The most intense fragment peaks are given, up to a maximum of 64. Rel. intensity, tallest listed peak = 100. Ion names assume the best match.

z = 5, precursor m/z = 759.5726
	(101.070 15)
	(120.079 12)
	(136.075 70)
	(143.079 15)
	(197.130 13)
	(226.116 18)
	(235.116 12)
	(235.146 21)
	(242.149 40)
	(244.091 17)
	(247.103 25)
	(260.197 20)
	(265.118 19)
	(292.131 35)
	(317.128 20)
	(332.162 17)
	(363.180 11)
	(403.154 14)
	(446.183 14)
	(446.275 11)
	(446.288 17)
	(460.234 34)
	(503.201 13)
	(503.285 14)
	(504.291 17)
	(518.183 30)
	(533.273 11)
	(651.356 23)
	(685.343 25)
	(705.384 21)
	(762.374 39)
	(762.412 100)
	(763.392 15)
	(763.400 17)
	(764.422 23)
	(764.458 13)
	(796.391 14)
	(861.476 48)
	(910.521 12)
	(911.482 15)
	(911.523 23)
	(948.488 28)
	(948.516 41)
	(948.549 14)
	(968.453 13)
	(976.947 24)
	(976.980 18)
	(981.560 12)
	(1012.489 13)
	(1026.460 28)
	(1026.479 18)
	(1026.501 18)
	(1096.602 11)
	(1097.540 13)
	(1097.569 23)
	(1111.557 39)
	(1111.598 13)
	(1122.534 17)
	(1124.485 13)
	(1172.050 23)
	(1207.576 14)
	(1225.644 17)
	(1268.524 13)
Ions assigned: [(260.197, "y2 +LK"), (446.275, "y3 +W"), (705.384, "y5 +MQ"), (762.412, "y6 +G"), (861.476, "y7 +V"), (948.488, "y8 +S"), (1111.557, "y9 +Y"), (143.079, "b2 +AA"), (242.149, "b3 +V"), (533.273, "b5 +YQ"), (317.128, "int GMQ"), (363.180, "int QPH"), (446.183, "int MQW"), (518.183, "int YGHC[Carbamidomethyl]"), (685.343, "int PQPHPQ"), (101.070, "immonium Q"), (136.075, "immonium Y")]
Top candidate: AAVYQPQPHPQPPPYGHC[Carbamidomethyl]VTDSGVVYSVGMQWLK
How sure: probable, 90%
PTMs: carbamidomethylation on C18 | Elemental formula: C173H253N45O48S2 | Theoretical neutral mass: 3792.8181 Da | Precursor mass error: +2.2 ppm | Share of listed intensity explained: 38% | Backbone bonds with an ion: 10 of 33 | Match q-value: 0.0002 | Source protein: Fibronectin (FN1, P02751) | Position in protein: 291-324 | Species: Homo sapiens | Precursor neutral mass: 3792.827 Da

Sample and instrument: Species: Homo sapiens. The peptides come from proteins digested with trypsin. Instrument = TripleTOF 5600.